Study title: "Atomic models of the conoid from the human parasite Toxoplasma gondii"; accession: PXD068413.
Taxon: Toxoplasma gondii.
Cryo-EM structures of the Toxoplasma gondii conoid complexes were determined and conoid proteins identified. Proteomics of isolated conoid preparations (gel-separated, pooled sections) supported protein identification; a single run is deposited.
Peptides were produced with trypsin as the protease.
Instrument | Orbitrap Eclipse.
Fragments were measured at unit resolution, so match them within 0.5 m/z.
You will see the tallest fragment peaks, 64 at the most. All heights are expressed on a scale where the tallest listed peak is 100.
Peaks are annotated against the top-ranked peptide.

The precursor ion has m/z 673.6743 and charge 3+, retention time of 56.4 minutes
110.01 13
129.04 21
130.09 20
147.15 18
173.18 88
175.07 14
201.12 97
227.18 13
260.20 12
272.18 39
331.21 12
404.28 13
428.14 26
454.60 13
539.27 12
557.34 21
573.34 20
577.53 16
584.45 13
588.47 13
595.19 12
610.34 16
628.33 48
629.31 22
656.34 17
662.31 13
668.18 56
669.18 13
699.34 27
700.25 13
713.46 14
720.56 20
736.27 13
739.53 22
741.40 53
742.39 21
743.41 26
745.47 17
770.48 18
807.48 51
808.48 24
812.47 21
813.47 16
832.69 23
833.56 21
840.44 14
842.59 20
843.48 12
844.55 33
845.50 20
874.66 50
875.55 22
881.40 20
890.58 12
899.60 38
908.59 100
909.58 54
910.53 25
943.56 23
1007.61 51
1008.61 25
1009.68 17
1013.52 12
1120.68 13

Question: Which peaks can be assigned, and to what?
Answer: 147.15: y1, 260.20: y2, 331.21: y3, 573.34: y5, 720.56: y6, 807.48: y7, 404.28: y7++, 908.59: y8, 1007.61: y9, 1120.68: y10, 874.66: y17++, 201.12: b2, 272.18: b3, 584.45: b7, 699.34: b8, 899.60: b10, 890.58: y8-H2O, 173.18: a2, 700.25: b8 isotope, 808.48: y7 isotope, 909.58: y8 isotope, 1008.61: y9 isotope

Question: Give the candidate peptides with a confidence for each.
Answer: SLAPGGTDEAIVTSM[Oxidation]NQALK
Posterior probability: 99%